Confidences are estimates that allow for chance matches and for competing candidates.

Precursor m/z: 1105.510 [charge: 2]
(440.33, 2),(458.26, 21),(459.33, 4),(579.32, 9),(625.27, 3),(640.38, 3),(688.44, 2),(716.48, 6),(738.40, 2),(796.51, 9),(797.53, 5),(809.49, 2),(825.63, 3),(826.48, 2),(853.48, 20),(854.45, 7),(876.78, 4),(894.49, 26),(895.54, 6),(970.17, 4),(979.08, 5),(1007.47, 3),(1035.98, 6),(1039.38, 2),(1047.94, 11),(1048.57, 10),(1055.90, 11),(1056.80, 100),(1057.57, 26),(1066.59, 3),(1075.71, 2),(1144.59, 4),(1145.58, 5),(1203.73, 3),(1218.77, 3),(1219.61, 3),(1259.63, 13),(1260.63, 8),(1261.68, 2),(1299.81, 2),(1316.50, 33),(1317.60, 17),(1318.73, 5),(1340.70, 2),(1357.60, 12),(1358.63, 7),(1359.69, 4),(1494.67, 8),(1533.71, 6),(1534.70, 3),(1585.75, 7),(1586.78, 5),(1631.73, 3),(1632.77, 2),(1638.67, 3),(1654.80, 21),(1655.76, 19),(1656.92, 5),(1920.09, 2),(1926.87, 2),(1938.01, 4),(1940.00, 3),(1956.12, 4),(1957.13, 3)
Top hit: (+144.10)-HAPEHHPGHGDRLS(+79.97)PGER
Probability: 99%
Theoretical neutral mass: 2209.0048 Da
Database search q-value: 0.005
Taxon: Homo sapiens
Order taken from the database: H1-E4, P7-G8, G10-D11, P15-R18
Fragment matches: 458.26: y4 | 625.27: y5 | 738.40: y6 | 894.49: y7 | 1066.59: y9 | 1357.60: y12 | 1494.67: y13 | 1631.73: y14 | 579.32: b4 | 716.48: b5 | 853.48: b6 | 1007.47: b8 | 1144.59: b9 | 1316.50: b11 | 1585.75: b13 | 440.33: y4-H2O | 640.38: y6-H3PO4 | 796.51: y7-H3PO4 | 1048.57: y9-H2O | 1259.63: y12-H3PO4 | 1340.70: y12-NH3 | 1533.71: y14-H3PO4 | 1654.80: b14-H3PO4 | 1938.01: b17-H3PO4 | 688.44: a5 | 1056.80: p-H3PO4 2+ | 459.33: y4 M+1 | 797.53: y7-H3PO4 M+1 | 854.45: b6 M+1 | 895.54: y7 M+1 | 1317.60: b11 M+1 | 1358.63: y12 M+1 | 1534.70: y14-H3PO4 M+1 | 1586.78: b13 M+1 | 1632.77: y14 M+1 | 1655.76: b14-H3PO4 M+1

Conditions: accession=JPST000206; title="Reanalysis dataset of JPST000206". The sample was taken from Homo sapiens. Sample conditions: strain: HCT116; material: cells; extract: IMAC phosphopeptide enrichment; itraq mix: metastatic clone (116, 117) and non-metastatic parent clone (114, 115). The proteins had been digested by trypsin. Instrument: LTQ Orbitrap Velos. Fragment m/z values are accurate only to about 0.5.